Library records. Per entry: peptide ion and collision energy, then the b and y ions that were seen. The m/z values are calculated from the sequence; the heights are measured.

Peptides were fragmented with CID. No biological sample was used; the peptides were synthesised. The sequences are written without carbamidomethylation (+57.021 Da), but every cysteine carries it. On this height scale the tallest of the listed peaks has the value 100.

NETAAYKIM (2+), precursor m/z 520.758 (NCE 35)
[
150.058	12% <y1+>
244.093	72% <b2+>
263.142	33% <y2+>
313.173	14% <y5++>
345.140	24% <b3+>
348.691	5% <y6++>
391.237	61% <y3+>
399.215	23% <y7++>
416.178	28% <b4+>
446.232	36% <b8++>
487.215	34% <b5+>
554.301	49% <y4+>
625.338	59% <y5+>
650.278	38% <b6+>
696.375	57% <y6+>
778.373	46% <b7+>
797.423	100% <y7+>
891.457	81% <b8+>
926.465	3% <y8+>
]

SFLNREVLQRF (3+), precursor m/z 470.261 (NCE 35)
[
166.086	6% <y1+>
225.627	1% <y3++>
235.108	18% <b2+>
282.169	4% <y4++>
309.672	1% <b5++>
322.187	2% <y2+>
331.703	2% <y5++>
348.192	3% <b3+>
374.193	4% <b6++>
396.224	3% <y6++>
423.727	10% <b7++>
450.246	11% <y3+>
480.269	1% <b8++>
531.296	27% <y8++>
544.298	1% <b9++>
563.330	20% <y4+>
587.838	100% <y9++>
618.336	2% <b5+>
622.349	7% <b10++>
661.372	2% <y10++>
662.398	5% <y5+>
747.378	2% <b6+>
791.441	1% <y6+>
846.447	2% <b7+>
959.531	1% <b8+>
]

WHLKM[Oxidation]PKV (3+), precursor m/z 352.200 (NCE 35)
[
118.086	5% <y1+>
172.121	1% <y3++>
219.118	1% <b3++>
245.638	12% <y4++>
283.166	2% <b4++>
309.686	4% <y5++>
324.146	21% <b2+>
343.234	100% <y3+>
366.228	25% <y6++>
405.210	1% <b6++>
434.757	60% <y7++>
437.230	8% <b3+>
469.257	36% <b7++>
490.269	5% <y4+>
565.325	6% <b4+>
618.364	1% <y5+>
712.360	1% <b5+>
731.448	1% <y6+>
]

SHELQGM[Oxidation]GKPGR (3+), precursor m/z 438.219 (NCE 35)
[
165.100	2% <y3++>
175.119	8% <y1+>
225.098	59% <b2+>
229.148	2% <y4++>
234.116	1% <b4++>
298.145	1% <b5++>
326.656	1% <b6++>
329.193	41% <y3+>
354.141	22% <b3+>
359.687	31% <y7++>
400.174	13% <b7++>
423.716	14% <y8++>
428.685	52% <b8++>
457.288	5% <y4+>
467.225	11% <b4+>
480.258	46% <y9++>
492.732	6% <b9++>
514.310	15% <y5+>
541.258	3% <b10++>
544.779	100% <y10++>
569.769	1% <b11++>
595.283	7% <b5+>
613.309	5% <y11++>
652.305	3% <b6+>
661.345	3% <y6+>
718.366	5% <y7+>
799.340	4% <b7+>
846.425	1% <y8+>
856.362	2% <b8+>
]

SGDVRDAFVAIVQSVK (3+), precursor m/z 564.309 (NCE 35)
[
231.140	1% <y4++>
246.181	4% <y2+>
258.132	1% <b5++>
260.088	1% <b3+>
280.674	1% <y5++>
333.213	23% <y3+>
337.216	7% <y6++>
351.164	1% <b7++>
359.156	1% <b4+>
372.734	15% <y7++>
422.269	14% <y8++>
424.698	12% <b8++>
461.272	29% <y4+>
474.233	52% <b9++>
495.803	19% <y9++>
509.751	100% <b10++>
515.257	3% <b5+>
531.321	2% <y10++>
560.340	1% <y5+>
566.293	1% <b11++>
588.835	1% <y11++>
615.828	23% <b12++>
630.284	1% <b6+>
666.885	2% <y12++>
673.424	57% <y6+>
679.857	22% <b13++>
701.321	4% <b7+>
716.420	3% <y13++>
723.373	15% <b14++>
744.461	61% <y7+>
772.907	11% <b15++>
773.933	5% <y14++>
802.444	1% <y15++>
843.530	7% <y8+>
848.390	24% <b8+>
947.458	16% <b9+>
990.598	1% <y9+>
1018.495	18% <b10+>
1131.579	2% <b11+>
1230.648	1% <b12+>
]

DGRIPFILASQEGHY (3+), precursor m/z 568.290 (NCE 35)
[
165.082	1% <b3++>
173.056	1% <b2+>
182.081	3% <y1+>
253.106	1% <y4++>
270.150	1% <b5++>
317.135	2% <y5++>
319.140	3% <y2+>
329.157	2% <b3+>
343.685	5% <b6++>
360.651	5% <y6++>
376.162	16% <y3+>
396.170	9% <y7++>
400.227	31% <b7++>
452.712	21% <y8++>
456.769	100% <b8++>
492.287	83% <b9++>
505.204	26% <y4+>
509.254	5% <y9++>
535.803	23% <b10++>
539.294	2% <b5+>
599.833	17% <b11++>
631.314	1% <y11++>
633.263	15% <y5+>
664.354	39% <b12++>
686.362	12% <b6+>
692.865	9% <b13++>
720.295	57% <y6+>
761.394	23% <b14++>
765.907	1% <y13++>
791.332	34% <y7+>
794.418	2% <y14++>
799.446	35% <b7+>
904.416	11% <y8+>
912.530	11% <b8+>
983.567	4% <b9+>
1017.500	1% <y9+>
1070.599	1% <b10+>
1164.568	1% <y10+>
1198.658	1% <b11+>
]

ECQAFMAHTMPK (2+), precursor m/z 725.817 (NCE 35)
[
244.166	39% <y2+>
290.081	9% <b2+>
375.206	16% <y3+>
408.199	3% <y7++>
418.139	10% <b3+>
476.254	25% <y4+>
481.733	3% <y8++>
488.194	2% <b8++>
489.176	10% <b4+>
517.252	8% <y9++>
538.718	4% <b9++>
581.281	8% <y10++>
604.238	4% <b10++>
613.313	48% <y5+>
636.245	19% <b5+>
652.765	6% <b11++>
661.296	39% <y11++>
684.350	71% <y6+>
767.285	8% <b6+>
815.390	100% <y7+>
838.322	10% <b7+>
962.459	86% <y8+>
975.381	23% <b8+>
1033.496	52% <y9+>
1076.429	18% <b9+>
1161.554	36% <y10+>
1207.469	69% <b10+>
1304.522	6% <b11+>
1321.585	5% <y11+>
]

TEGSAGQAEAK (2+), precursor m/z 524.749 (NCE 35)
[
218.150	8% <y2+>
231.098	35% <b2+>
288.119	4% <b3+>
347.193	7% <y3+>
375.151	9% <b4+>
381.193	2% <y8++>
418.230	4% <y4+>
446.188	18% <b5+>
503.210	20% <b6+>
603.310	39% <y6+>
631.268	7% <b7+>
674.347	31% <y7+>
761.379	5% <y8+>
818.400	100% <y9+>
831.348	2% <b9+>
902.385	11% <b10+>
]

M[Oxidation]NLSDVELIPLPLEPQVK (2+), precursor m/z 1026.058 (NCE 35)
[
374.240	1% <y3+>
375.170	4% <b3+>
462.202	2% <b4+>
471.293	63% <y4+>
510.808	1% <y9++>
567.350	1% <y10++>
577.229	4% <b5+>
600.335	10% <y5+>
623.892	1% <y11++>
676.297	5% <b6+>
688.413	1% <y12++>
713.419	5% <y6+>
795.461	1% <y14++>
805.340	8% <b7+>
810.472	100% <y7+>
895.519	1% <y16++>
918.424	33% <b8+>
923.556	5% <y8+>
952.541	1% <y17++>
1020.609	6% <y9+>
1031.508	9% <b9+>
1128.561	3% <b10+>
1133.693	46% <y10+>
1241.645	18% <b11+>
1246.777	16% <y11+>
1338.697	1% <b12+>
1375.820	20% <y12+>
1451.781	4% <b13+>
1474.888	3% <y13+>
1580.824	10% <b14+>
1589.915	2% <y14+>
1676.947	4% <y15+>
1677.877	3% <b15+>
1790.031	1% <y16+>
1805.935	1% <b16+>
1905.004	1% <b17+>
]